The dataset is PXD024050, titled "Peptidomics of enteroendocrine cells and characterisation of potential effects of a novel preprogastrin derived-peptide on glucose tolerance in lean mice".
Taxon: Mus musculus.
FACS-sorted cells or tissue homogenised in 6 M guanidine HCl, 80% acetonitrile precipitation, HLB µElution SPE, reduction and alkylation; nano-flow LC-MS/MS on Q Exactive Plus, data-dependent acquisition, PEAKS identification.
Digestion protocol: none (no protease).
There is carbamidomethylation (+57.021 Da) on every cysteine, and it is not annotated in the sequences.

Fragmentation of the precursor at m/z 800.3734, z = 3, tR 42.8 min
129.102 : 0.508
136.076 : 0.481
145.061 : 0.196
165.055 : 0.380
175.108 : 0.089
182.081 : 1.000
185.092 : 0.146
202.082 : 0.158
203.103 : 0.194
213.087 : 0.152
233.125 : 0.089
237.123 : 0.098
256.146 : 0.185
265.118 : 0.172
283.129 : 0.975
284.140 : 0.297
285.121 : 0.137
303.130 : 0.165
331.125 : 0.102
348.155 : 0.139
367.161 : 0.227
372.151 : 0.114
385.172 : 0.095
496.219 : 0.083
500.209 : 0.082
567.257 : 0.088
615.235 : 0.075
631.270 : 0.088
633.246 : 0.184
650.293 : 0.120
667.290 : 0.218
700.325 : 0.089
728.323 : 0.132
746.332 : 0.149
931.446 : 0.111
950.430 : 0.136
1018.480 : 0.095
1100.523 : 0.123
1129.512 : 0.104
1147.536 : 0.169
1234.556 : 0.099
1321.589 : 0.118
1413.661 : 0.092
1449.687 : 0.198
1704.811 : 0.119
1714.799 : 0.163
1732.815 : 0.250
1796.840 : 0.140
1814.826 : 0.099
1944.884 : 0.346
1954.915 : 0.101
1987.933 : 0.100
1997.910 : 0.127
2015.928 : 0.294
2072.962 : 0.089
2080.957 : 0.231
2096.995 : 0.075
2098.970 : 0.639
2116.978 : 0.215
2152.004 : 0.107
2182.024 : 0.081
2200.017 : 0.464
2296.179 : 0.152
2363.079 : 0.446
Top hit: SGGTSQDIKGSESSKPWPDATTY
How sure: 0.99
Modified residues: none | Elemental formula: C102H155N27O40 | Precursor error: +2.5 ppm | Backbone bonds with an ion: 15 of 22 | Neutral mass: 2398.098 Da | Stretches of unproven order: S1-G2, S5-D7, K9-G10, E12-S13, P16-W17, P18-D19
Fragment assignments:
  182.081 y1
  283.129 y2
  667.290 y6
  950.430 y8
  2096.995 y19
  145.061 b2
  202.082 b3
  303.130 b4
  633.246 b7
  746.332 b8
  931.446 b10
  1018.480 b11
  1234.556 b13
  1321.589 b14
  1449.687 b15
  1732.815 b17
  1944.884 b19
  2015.928 b20
  2116.978 b21
  265.118 y2-H2O
  285.121 b4-H2O
  372.151 b5-H2O
  500.209 b6-H2O
  615.235 b7-H2O
  728.323 b8-H2O
  1129.512 b12-H2O
  1714.799 b17-H2O
  1997.910 b20-H2O
  2098.970 b21-H2O
  2200.017 b22-H2O
  1704.811 a17
  1987.933 a20
  175.108 int. TT-CO
  185.092 int. PD-CO
  203.103 int. TT
  213.087 int. PD
  256.146 int. PW-CO
  284.140 int. PW
  331.125 int. SQD
  385.172 int. PDAT
  496.219 int. PWPD
  567.257 int. PWPDA
  136.076 imm Y